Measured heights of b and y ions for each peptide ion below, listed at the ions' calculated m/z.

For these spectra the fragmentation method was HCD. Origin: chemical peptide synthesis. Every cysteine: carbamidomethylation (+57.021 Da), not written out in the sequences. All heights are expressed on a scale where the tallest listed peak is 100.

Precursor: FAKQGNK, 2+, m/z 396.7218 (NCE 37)
645.368 → 10 (y_6)
574.331 → 13 (y_5)
446.236 → 10 (y_4)
318.177 → 24 (y_3)
261.156 → 11 (y_2)
219.113 → 8 (b_2)
147.113 → 100 (y_1)

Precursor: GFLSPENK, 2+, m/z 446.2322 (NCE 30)
687.367 → 53 (y_6)
574.283 → 85 (y_5)
487.251 → 100 (y_4)
405.213 → 3 (b_4)
390.198 → 7 (y_3)
318.181 → 9 (b_3)
261.156 → 49 (y_2)
244.129 → 17 (y_4++)
205.097 → 49 (b_2)
147.113 → 19 (y_1)

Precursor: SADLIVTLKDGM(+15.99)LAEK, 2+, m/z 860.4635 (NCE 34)
1333.740 → 6 (y_12)
1220.656 → 24 (y_11)
1121.587 → 19 (y_10)
1113.615 → 1 (b_11)
1056.594 → 2 (b_10)
1020.539 → 9 (y_9)
907.455 → 14 (y_8)
816.948 → 1 (y_15++)
781.429 → 2 (y_14++)
779.360 → 11 (y_7)
723.915 → 3 (y_13++)
700.388 → 3 (b_7)
667.373 → 3 (y_12++)
664.333 → 10 (y_6)
610.831 → 5 (y_11++)
607.312 → 1 (y_5)
599.340 → 3 (b_6)
500.271 → 19 (b_5)
460.277 → 5 (y_4)
387.187 → 61 (b_4)
347.193 → 8 (y_3)
276.155 → 7 (y_2)
274.103 → 100 (b_3)
159.076 → 11 (b_2)
147.113 → 9 (y_1)

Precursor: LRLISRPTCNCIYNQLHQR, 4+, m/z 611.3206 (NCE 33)
958.485 → 33 (y_7)
945.477 → 21 (b_15++)
881.448 → 41 (b_14++)
824.427 → 42 (b_13++)
795.422 → 50 (y_6)
742.895 → 89 (b_12++)
686.353 → 100 (b_11++)
681.379 → 28 (y_5)
630.654 → 11 (b_15+++)
606.338 → 67 (b_10++)
553.320 → 45 (y_4)
536.288 → 8 (y_8++)
479.746 → 7 (y_7++)
457.904 → 13 (b_11+++)
440.236 → 91 (y_3)
404.561 → 22 (b_10+++)
398.215 → 10 (y_6++)
370.250 → 9 (b_6++)
303.178 → 34 (y_2)
277.164 → 10 (y_4++)
220.622 → 16 (y_3++)
175.119 → 36 (y_1)

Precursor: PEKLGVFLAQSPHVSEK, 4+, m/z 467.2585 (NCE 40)
1242.648 → 2 (y_11)
1095.579 → 5 (y_10)
982.495 → 34 (y_9)
955.561 → 2 (b_9)
911.458 → 13 (y_8)
783.400 → 64 (y_7)
771.440 → 14 (b_7)
696.367 → 100 (y_6)
624.372 → 19 (b_6)
599.315 → 52 (y_5)
548.293 → 4 (y_10++)
542.313 → 3 (b_10++)
525.303 → 23 (b_5)
491.751 → 19 (y_9++)
468.282 → 21 (b_4)
462.256 → 65 (y_4)
456.233 → 14 (y_8++)
442.766 → 3 (b_8++)
392.203 → 14 (y_7++)
386.224 → 5 (b_7++)
363.187 → 85 (y_3)
355.198 → 38 (b_3)
348.687 → 32 (y_6++)
312.689 → 7 (b_6++)
300.161 → 25 (y_5++)
276.155 → 15 (y_2)
263.155 → 2 (b_5++)
227.103 → 56 (b_2)
182.097 → 1 (y_3++)
147.113 → 66 (y_1)

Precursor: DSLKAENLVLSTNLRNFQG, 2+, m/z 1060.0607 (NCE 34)
1675.876 → 4 (y_15)
1604.839 → 6 (y_14)
1475.797 → 17 (y_13)
1361.754 → 22 (y_12)
1248.670 → 68 (y_11)
1149.601 → 100 (y_10)
1036.517 → 83 (y_9)
1022.545 → 4 (b_18++)
970.520 → 6 (b_9)
949.485 → 27 (y_8)
902.489 → 13 (y_16++)
871.452 → 15 (b_8)
848.437 → 16 (y_7)
758.368 → 11 (b_7)
734.394 → 8 (y_6)
693.367 → 5 (b_13++)
644.325 → 25 (b_6)
621.310 → 15 (y_5)
515.282 → 49 (b_5)
444.245 → 11 (b_4)
316.150 → 7 (b_3)
204.098 → 9 (y_2)
203.066 → 12 (b_2)

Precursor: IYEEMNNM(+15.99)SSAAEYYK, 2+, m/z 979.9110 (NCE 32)
1553.625 → 5 (y_13)
1424.582 → 8 (y_12)
1293.542 → 17 (y_11)
1179.499 → 14 (y_10)
1065.456 → 15 (y_9)
918.420 → 44 (y_8)
831.388 → 32 (y_7)
780.323 → 4 (b_6)
744.356 → 27 (y_6)
673.319 → 46 (y_5)
602.282 → 40 (y_4)
535.240 → 32 (b_4)
473.239 → 65 (y_3)
406.197 → 40 (b_3)
310.176 → 82 (y_2)
277.155 → 100 (b_2)
147.113 → 52 (y_1)

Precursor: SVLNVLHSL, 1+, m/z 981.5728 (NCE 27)
850.478 → 72 (b_8)
795.472 → 17 (y_7)
763.446 → 100 (b_7)
682.388 → 15 (y_6)
626.387 → 15 (b_6)
513.303 → 30 (b_5)
469.277 → 37 (y_4)
414.235 → 13 (b_4)
356.193 → 83 (y_3)

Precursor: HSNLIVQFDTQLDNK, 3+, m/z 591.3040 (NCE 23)
1207.595 → 7 (y_10)
1108.527 → 21 (y_9)
1054.532 → 4 (b_9)
980.468 → 61 (y_8)
939.505 → 4 (b_8)
833.400 → 42 (y_7)
792.436 → 40 (b_7)
718.373 → 22 (y_6)
698.865 → 3 (b_12++)
664.378 → 53 (b_6)
642.323 → 2 (b_11++)
617.325 → 9 (y_5)
604.301 → 14 (y_10++)
578.293 → 8 (b_10++)
565.309 → 100 (b_5)
554.767 → 15 (y_9++)
527.769 → 2 (b_9++)
490.738 → 11 (y_8++)
489.267 → 16 (y_4)
470.256 → 7 (b_8++)
452.225 → 41 (b_4)
417.204 → 1 (y_7++)
396.722 → 13 (b_7++)
376.183 → 14 (y_3)
359.690 → 4 (y_6++)
339.141 → 2 (b_3)
332.692 → 40 (b_6++)
309.166 → 2 (y_5++)
283.158 → 28 (b_5++)
261.156 → 10 (y_2)
225.098 → 1 (b_2)
147.113 → 4 (y_1)

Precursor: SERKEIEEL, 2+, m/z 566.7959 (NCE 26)
1001.490 → 9 (b_8)
916.510 → 2 (y_7)
872.447 → 47 (b_7)
760.409 → 2 (y_6)
743.405 → 26 (b_6)
630.321 → 13 (b_5)
503.271 → 2 (y_4)
501.249 → 100 (b_8++)
458.759 → 13 (y_7++)
436.727 → 22 (b_7++)
390.187 → 4 (y_3)
373.183 → 5 (b_3)
315.664 → 1 (b_5++)
261.145 → 10 (y_2)
217.082 → 4 (b_2)
132.102 → 12 (y_1)

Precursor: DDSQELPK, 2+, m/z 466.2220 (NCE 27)
816.410 → 5 (y_7)
701.383 → 87 (y_6)
688.278 → 3 (b_6)
614.351 → 21 (y_5)
575.194 → 12 (b_5)
486.292 → 26 (y_4)
446.152 → 3 (b_4)
408.709 → 2 (y_7++)
357.250 → 17 (y_3)
351.195 → 10 (y_6++)
318.093 → 5 (b_3)
307.679 → 2 (y_5++)
244.166 → 100 (y_2)
231.061 → 51 (b_2)
147.113 → 11 (y_1)

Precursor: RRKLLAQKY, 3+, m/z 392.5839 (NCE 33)
866.568 → 4 (b_7)
738.510 → 5 (b_6)
667.473 → 4 (b_5)
497.835 → 60 (b_8++)
433.788 → 100 (b_7++)
369.758 → 59 (b_6++)
334.240 → 18 (b_5++)
313.210 → 4 (b_2)
310.176 → 9 (y_2)
277.698 → 4 (b_4++)
221.156 → 4 (b_3++)
182.081 → 42 (y_1)
157.108 → 3 (b_2++)

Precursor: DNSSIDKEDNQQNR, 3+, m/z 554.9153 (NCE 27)
1146.513 → 1 (y_9)
1031.486 → 1 (y_8)
1004.417 → 1 (b_9)
903.391 → 6 (y_7)
889.390 → 1 (b_8)
774.356 → 11 (y_13++)
774.349 → 11 (y_6)
717.334 → 100 (y_12++)
673.818 → 59 (y_11++)
659.322 → 6 (y_5)
632.252 → 1 (b_6)
630.302 → 46 (y_10++)
623.763 → 1 (b_11++)
573.760 → 36 (y_9++)
559.733 → 2 (b_10++)
545.279 → 8 (y_4)
517.225 → 2 (b_5)
516.247 → 9 (y_8++)
502.712 → 1 (b_9++)
417.220 → 15 (y_3)
404.141 → 2 (b_4)
330.165 → 1 (y_5++)
317.109 → 9 (b_3)
289.162 → 8 (y_2)
273.143 → 2 (y_4++)
230.077 → 41 (b_2)
209.114 → 1 (y_3++)
175.119 → 3 (y_1)